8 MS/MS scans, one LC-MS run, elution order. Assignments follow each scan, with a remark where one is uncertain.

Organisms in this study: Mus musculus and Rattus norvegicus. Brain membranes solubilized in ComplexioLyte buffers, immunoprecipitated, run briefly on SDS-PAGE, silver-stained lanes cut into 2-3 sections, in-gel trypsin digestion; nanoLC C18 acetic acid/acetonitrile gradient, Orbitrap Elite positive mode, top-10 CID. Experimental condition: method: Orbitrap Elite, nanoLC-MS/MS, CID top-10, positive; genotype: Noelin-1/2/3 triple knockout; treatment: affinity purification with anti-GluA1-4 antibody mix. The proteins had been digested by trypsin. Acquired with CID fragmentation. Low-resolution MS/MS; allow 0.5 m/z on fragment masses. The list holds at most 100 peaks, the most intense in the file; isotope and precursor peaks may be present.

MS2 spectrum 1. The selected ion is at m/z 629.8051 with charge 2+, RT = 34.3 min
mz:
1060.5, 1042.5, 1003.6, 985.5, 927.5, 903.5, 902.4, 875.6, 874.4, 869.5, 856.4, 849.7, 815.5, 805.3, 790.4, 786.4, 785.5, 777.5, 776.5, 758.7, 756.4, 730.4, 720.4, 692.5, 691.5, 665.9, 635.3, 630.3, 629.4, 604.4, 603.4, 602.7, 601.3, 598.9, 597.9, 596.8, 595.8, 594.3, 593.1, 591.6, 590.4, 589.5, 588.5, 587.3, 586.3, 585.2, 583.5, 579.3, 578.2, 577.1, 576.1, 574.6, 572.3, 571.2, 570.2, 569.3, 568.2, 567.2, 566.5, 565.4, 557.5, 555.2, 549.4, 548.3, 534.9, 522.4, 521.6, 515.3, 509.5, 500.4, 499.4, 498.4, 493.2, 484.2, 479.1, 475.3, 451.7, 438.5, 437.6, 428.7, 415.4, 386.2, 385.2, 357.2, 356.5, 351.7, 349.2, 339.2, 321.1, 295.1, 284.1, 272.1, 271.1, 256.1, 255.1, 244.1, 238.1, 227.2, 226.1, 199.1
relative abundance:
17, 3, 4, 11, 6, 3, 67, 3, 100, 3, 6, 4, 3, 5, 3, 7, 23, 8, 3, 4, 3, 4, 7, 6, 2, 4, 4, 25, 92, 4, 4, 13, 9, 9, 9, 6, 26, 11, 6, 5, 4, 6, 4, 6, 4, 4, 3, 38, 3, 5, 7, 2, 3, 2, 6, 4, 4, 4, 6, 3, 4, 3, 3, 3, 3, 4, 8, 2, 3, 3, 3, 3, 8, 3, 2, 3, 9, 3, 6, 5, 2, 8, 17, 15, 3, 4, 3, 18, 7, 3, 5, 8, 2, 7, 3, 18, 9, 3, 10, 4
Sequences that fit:
#1 TPGT(+27.99)PGTPSYPR (prob. 0.40)
#2 TPGTPGTPS(+27.99)YPR (prob. 0.25)
#3 TPGTPGT(+27.99)PSYPR (prob. 0.15)
These differ only in where the modification sits.
Labelled peaks, assuming the first: 874.4 = y8, 579.3 = y11++, 1060.5 = y10, 385.2 = b4, 357.2 = a4, 985.5 = y9-H2O, 601.3 = y5-H2O, 238.1 = b3-H2O, 777.5 = y7, 272.1 = y2, 256.1 = b3, 720.4 = y6, 856.4 = y8-H2O, 1003.6 = y9, 199.1 = b2, 255.1 = y2-NH3, 1042.5 = y10-H2O, 875.6 = y8 M+1

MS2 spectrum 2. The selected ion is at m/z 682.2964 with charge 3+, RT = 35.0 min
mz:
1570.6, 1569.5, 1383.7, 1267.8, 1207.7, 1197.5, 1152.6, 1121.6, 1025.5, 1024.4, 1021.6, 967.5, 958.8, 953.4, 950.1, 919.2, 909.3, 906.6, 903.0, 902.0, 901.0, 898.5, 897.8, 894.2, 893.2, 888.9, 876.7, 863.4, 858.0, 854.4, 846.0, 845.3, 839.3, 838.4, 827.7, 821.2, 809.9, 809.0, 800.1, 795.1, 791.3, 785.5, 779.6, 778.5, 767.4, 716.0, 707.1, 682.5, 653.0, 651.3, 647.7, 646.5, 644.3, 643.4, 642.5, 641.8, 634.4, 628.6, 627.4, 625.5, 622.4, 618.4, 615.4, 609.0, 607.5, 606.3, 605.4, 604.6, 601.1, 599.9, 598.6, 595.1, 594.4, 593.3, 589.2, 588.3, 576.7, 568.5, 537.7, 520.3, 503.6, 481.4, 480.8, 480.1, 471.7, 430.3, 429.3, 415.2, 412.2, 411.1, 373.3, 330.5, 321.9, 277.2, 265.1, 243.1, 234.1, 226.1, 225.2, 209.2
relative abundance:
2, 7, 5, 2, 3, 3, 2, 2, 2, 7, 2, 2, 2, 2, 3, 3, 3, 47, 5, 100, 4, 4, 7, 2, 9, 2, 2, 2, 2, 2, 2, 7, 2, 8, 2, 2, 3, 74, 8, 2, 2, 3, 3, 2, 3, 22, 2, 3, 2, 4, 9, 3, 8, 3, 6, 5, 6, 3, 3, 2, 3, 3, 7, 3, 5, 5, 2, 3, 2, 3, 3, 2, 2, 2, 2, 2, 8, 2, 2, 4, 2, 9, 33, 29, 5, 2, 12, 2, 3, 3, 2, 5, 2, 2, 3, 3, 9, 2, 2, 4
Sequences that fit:
#1 NKWWYDKGEC(+71.04)GSGGGDSK (prob. 0.75)
Labelled peaks: 902.0 = y16++, 809.0 = y15++, 906.6 = b16++, 716.0 = y14++, 429.3 = b3, 893.2 = y16-H2O++ or b6, 234.1 = y2, 644.3 = y17+++, 838.4 = y9, 1024.4 = y11, 615.4 = b4, 634.4 = y13++, 607.5 = y7, 520.3 = y6, 243.1 = b2, 950.1 = b17++, 1207.7 = b9, 778.5 = b5, 226.1 = b2-NH3, 430.3 = b3 M+1, 1152.6 = y12, 967.5 = y10, 839.3 = y9 M+1, 1025.5 = y11 M+1

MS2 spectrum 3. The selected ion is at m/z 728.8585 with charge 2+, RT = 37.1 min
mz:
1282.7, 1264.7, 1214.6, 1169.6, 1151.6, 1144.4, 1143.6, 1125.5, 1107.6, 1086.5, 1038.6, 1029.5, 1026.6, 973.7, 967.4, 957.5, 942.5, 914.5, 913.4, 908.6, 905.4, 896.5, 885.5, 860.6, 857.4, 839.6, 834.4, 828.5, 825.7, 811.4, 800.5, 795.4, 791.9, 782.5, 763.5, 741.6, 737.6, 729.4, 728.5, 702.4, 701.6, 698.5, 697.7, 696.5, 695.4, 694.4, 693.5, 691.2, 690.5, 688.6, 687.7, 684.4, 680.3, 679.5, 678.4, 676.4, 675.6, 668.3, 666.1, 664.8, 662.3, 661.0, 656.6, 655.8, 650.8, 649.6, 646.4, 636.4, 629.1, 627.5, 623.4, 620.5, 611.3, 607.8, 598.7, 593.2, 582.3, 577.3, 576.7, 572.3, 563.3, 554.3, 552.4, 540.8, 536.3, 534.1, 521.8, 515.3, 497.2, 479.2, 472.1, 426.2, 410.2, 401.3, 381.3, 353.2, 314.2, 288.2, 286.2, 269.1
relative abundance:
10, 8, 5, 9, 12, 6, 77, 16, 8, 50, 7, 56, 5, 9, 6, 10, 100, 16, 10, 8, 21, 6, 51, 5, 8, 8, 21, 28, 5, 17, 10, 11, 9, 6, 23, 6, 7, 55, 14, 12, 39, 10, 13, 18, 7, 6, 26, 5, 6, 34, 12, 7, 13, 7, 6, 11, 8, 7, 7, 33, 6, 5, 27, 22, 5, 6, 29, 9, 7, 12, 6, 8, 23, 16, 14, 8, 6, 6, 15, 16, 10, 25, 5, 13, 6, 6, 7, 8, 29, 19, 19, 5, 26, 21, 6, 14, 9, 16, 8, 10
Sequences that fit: none found

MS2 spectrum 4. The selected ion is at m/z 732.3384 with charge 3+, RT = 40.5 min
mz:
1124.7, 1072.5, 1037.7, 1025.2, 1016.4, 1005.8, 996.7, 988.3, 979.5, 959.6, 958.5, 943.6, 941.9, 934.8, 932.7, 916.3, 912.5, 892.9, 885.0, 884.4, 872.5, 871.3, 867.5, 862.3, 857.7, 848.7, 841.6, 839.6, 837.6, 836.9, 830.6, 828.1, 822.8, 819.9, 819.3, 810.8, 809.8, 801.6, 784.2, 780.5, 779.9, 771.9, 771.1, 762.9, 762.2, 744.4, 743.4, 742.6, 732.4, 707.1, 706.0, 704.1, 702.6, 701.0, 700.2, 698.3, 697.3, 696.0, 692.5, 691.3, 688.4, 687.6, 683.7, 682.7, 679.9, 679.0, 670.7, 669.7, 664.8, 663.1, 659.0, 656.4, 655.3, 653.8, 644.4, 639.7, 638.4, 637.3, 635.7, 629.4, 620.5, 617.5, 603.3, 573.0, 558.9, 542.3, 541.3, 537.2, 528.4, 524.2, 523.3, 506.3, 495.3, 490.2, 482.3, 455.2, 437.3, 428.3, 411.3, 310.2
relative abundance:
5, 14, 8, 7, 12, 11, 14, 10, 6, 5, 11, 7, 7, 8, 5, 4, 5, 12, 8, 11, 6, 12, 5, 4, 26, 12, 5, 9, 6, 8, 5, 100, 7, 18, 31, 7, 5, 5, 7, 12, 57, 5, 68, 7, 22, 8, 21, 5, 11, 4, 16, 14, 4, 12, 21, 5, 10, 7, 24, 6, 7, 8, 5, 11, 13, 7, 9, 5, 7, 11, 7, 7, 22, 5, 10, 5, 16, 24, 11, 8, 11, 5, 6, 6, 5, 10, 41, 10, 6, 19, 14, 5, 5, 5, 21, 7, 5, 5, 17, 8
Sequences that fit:
#1 NAQNINPSS(-18.01)SQNSQNFATYK (prob. 0.40)
#2 NAQNINPS(-18.01)SSQNSQNFATYK (prob. 0.25)
#3 NAQNINPSSS(-18.01)QNSQNFATYK (prob. 0.25)
These differ only in where the modification sits.
Protein match: Glutamate receptor 2 (Gria2, P23819)
Labelled peaks, assuming the first: 828.1 = y15++, 771.1 = y14++, 541.3 = b5, 857.7 = b16++, 637.3 = b6-H2O, 655.3 = b6, 482.3 = y4, 743.4 = y6, 524.2 = b5-NH3, 411.3 = y3, 523.3 = b5-H2O, 1072.5 = y9, 871.3 = y7, 892.9 = b17++, 663.1 = b13++, 958.5 = y8, 1005.8 = y18++, 542.3 = b5 M+1, 644.4 = y11++, 310.2 = y2, 629.4 = y5, 744.4 = y6 M+1, 679.0 = y12++, 656.4 = b6 M+1, 872.5 = y7 M+1, 959.6 = y8 M+1, 428.3 = b4

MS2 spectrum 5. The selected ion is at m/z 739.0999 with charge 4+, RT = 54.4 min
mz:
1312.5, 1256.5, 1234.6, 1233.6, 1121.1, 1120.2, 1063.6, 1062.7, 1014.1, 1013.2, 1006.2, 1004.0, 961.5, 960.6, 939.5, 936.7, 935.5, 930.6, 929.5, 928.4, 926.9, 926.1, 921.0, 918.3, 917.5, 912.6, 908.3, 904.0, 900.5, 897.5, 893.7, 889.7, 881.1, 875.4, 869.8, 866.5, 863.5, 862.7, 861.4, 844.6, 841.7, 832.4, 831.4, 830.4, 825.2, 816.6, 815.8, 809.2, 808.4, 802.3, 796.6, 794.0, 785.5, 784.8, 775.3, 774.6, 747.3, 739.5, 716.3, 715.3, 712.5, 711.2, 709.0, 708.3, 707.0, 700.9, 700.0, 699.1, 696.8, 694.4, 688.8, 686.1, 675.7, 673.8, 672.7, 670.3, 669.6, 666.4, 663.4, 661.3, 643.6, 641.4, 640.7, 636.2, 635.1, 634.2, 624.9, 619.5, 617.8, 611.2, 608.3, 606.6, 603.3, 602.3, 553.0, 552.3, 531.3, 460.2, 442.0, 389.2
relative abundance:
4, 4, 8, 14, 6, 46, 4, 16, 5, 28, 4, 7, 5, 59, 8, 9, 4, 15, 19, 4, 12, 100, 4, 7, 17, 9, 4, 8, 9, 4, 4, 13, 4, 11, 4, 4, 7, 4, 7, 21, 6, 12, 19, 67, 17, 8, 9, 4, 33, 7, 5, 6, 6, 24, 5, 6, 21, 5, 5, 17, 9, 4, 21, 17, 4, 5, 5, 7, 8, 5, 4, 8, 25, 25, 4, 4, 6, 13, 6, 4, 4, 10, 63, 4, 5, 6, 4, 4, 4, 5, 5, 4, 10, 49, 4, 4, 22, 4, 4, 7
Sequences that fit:
#1 KNHEMLEGNERYEGYC(+71.04)VDLAAEIAK (prob. 0.90)
Molecular formula: C126H197N35O43S2 | Monoisotopic mass: 2952.3746 Da | Mass error: -1.4 ppm | Backbone bonds with an ion: 11 of 24 | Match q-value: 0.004 | Residues whose order the peaks leave open: K1-G8, N9-R11, Y12-G14, I23-K25
Labelled peaks: 926.1 = b15++, 830.4 = y8, 602.3 = y6, 1120.2 = b18++, 808.4 = y14++, 1013.2 = b16++, 675.7 = b16+++, 784.8 = b19+++, 531.3 = y5, 844.6 = b14++, 747.3 = b18+++, 929.5 = y9, 831.4 = y8 M+1, 715.3 = y7, 1062.7 = b17++, 930.6 = y9 M+1, 875.4 = b22+++, 603.3 = y6 M+1, 936.7 = b24+++ or y24-H2O+++, 815.8 = b13++ or y21+++, 939.5 = b8, 716.3 = y7 M+1, 460.2 = y4

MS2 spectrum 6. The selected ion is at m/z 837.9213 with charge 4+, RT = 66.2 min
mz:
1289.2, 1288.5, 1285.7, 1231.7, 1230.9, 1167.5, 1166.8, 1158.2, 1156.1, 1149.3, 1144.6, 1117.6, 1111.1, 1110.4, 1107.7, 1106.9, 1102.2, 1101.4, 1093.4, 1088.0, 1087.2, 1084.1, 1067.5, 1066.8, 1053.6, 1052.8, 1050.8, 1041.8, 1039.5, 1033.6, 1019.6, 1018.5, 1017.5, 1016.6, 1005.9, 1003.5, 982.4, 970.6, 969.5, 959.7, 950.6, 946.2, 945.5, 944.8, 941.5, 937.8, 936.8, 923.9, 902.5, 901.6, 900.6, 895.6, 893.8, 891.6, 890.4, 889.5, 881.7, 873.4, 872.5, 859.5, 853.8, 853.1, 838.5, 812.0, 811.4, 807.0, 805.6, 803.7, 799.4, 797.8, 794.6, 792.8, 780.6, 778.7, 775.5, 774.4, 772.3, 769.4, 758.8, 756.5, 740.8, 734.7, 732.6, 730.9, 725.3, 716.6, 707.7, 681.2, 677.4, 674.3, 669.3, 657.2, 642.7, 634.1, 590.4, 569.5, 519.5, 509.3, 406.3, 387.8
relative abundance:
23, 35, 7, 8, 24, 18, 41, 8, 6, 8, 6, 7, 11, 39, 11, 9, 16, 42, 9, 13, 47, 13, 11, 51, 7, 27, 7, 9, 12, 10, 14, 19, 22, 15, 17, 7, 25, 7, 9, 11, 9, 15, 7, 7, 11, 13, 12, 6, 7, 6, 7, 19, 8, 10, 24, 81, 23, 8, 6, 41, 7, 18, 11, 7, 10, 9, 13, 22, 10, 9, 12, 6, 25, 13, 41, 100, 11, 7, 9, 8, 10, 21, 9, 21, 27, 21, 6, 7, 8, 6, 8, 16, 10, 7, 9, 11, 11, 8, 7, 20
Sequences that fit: unknown

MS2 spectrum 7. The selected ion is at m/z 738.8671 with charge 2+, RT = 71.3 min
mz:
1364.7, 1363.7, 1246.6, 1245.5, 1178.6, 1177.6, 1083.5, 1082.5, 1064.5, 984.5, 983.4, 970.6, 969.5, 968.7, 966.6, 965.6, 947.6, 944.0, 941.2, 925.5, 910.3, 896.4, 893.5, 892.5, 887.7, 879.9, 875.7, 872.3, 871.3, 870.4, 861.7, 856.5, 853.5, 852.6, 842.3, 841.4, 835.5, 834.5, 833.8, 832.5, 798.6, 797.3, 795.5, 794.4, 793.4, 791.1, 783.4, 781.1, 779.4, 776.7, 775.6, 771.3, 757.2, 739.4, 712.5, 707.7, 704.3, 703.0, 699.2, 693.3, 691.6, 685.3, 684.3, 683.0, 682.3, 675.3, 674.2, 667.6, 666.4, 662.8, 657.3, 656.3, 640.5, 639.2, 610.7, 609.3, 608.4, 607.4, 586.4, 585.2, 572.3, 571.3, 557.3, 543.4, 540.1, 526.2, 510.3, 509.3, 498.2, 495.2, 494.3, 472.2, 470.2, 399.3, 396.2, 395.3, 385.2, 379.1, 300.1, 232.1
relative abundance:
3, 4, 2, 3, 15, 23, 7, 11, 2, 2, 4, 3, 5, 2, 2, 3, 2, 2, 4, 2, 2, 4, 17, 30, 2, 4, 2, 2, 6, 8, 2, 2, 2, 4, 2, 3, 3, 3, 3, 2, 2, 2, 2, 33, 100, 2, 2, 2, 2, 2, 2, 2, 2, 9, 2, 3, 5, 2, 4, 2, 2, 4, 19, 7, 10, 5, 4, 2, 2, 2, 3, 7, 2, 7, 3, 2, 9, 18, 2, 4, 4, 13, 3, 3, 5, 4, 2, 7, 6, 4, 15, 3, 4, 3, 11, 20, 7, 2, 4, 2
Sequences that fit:
#1 IWN(-17.03)GMVGELVYGR (prob. 0.75)
Labelled peaks: 793.4 = y7, 794.4 = y7 M+1, 892.5 = y8, 1177.6 = y11, 395.3 = y3, 684.3 = b6, 607.4 = y5, 893.5 = y8 M+1, 494.3 = y4, 1178.6 = y11 M+1, 1082.5 = b10, 682.3 = y12++, 608.4 = y5 M+1, 870.4 = b8, 656.3 = a6, 1083.5 = b10 M+1, 871.3 = b8 M+1, 685.3 = b6 M+1, 495.2 = y4 M+1, 585.2 = b5, 300.1 = b2, 1363.7 = y12, 557.3 = a5, 1364.7 = y12 M+1, 666.4 = b6-H2O, 232.1 = y2, 1064.5 = b10-H2O, 586.4 = b5 M+1

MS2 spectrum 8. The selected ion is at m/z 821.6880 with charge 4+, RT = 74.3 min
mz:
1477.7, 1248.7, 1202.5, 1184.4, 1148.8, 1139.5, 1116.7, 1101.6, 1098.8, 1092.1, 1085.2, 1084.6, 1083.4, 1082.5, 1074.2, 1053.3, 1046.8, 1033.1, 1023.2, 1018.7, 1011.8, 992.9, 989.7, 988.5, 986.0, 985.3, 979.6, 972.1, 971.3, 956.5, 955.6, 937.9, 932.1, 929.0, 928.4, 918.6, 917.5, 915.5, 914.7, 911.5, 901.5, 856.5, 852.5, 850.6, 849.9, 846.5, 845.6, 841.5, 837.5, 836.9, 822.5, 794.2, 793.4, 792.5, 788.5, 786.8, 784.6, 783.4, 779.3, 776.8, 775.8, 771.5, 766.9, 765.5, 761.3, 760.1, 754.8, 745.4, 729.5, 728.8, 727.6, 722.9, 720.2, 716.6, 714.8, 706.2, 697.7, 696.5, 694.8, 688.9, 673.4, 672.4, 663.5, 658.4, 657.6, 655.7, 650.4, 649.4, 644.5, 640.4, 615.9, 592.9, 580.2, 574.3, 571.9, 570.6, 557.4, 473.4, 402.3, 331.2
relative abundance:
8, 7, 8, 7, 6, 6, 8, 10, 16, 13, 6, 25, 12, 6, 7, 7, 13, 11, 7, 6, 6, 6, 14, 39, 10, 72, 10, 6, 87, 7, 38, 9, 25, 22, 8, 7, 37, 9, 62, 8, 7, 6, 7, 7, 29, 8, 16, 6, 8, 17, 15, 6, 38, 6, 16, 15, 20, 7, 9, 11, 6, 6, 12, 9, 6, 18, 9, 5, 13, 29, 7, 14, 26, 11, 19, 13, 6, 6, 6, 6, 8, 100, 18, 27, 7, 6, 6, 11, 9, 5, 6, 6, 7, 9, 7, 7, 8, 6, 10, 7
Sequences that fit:
#1 RLSNVSS(+27.99)SGSINLLESPQLATLAEDVTAALAK (prob. 0.20)
#2 RLSNVSSS(+27.99)GSINLLESPQLATLAEDVTAALAK (prob. 0.20)
#3 RLSNVSSSGS(+27.99)INLLESPQLATLAEDVTAALAK (prob. 0.20)
#4 RLSNVS(+27.99)SSGSINLLESPQLATLAEDVTAALAK (prob. 0.15)
These differ only in where the modification sits.
Labelled peaks, assuming the first: 672.4 = b13++, 971.3 = y19++, 985.3 = b10-H2O or b29+++, 914.7 = y18++, 988.5 = y10, 793.4 = b15++, 917.5 = y9, 728.8 = b14++, 849.9 = y17++, 1084.6 = y21++ or y11-NH3, 836.9 = b16++, 788.5 = y8, 989.7 = y10 M+1, 1092.1 = b21++, 402.3 = y4, 1101.6 = y11, 574.3 = y6, 1116.7 = b11, 557.4 = y6-NH3, 1248.7 = b24++, 331.2 = y3, 918.6 = y9 M+1, 1148.8 = b22++, 615.9 = b12++, 473.4 = y5, 771.5 = y8-NH3, 640.4 = b6-NH3